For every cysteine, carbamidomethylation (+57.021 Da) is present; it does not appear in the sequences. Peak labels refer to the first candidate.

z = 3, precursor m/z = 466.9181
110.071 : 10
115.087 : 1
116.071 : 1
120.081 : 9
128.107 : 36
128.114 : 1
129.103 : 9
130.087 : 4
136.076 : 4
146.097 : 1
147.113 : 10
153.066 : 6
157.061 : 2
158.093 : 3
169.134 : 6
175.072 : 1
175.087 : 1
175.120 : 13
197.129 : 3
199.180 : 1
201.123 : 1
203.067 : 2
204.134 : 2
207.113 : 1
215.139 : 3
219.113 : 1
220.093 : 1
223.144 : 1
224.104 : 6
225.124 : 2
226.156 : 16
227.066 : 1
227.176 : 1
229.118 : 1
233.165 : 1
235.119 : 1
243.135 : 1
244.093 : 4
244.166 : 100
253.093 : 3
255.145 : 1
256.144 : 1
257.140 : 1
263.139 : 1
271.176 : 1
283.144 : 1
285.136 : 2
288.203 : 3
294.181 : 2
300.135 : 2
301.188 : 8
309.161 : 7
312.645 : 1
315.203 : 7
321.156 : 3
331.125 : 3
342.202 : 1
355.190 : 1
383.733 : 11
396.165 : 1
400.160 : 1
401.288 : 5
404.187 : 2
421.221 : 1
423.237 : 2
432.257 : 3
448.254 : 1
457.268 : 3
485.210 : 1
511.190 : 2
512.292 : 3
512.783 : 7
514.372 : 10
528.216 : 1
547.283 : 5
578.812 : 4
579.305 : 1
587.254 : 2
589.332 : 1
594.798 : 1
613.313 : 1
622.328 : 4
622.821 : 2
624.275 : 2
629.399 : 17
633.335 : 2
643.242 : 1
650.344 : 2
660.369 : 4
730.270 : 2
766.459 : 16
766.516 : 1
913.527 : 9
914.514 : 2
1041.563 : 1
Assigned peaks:
mz,ion
110.071,imm(H)
120.081,imm(F)
128.107,a1
158.093,y1-NH3
175.120,y1
215.139,a2
225.124,b2-H2O
243.135,b2
271.176,y2-NH3
288.203,y2
315.203,y5 2+
331.125,internal SDQ
342.202,internal DIL
383.733,y6 2+
400.160,internal FHD
401.288,y3
457.268,y7 2+
512.292,y8-H2O 2+
512.783,y8-NH3 2+
514.372,y4
578.812,y9 2+
622.328,y10 2+
629.399,y5
766.459,y6
913.527,y7
Possible identities: {"(ac)-LSDQFHDILIR": "very high, 99%"}
Modifications: acetylation on the N-terminus
Chemical formula: C63H99N17O19
Theoretical neutral mass: 1397.7303 Da
Precursor mass error: +1.5 ppm
Explained intensity: 40%
Bond coverage: 9 of 10
Protein match: Programmed cell death protein 6 (PDCD6, O75340)
Position in protein: 126-136
Organism: Homo sapiens
Residues the ladder does not order: D3-Q4

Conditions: Species: Homo sapiens. The sample: clinical group: histologically normal; time: adult; material: spinal cord; extract: SDS-PAGE gel protein fractionation; method: gel fractionation, LTQ Orbitrap Elite; fraction: 19. The protease here was trypsin. Fragmented by HCD.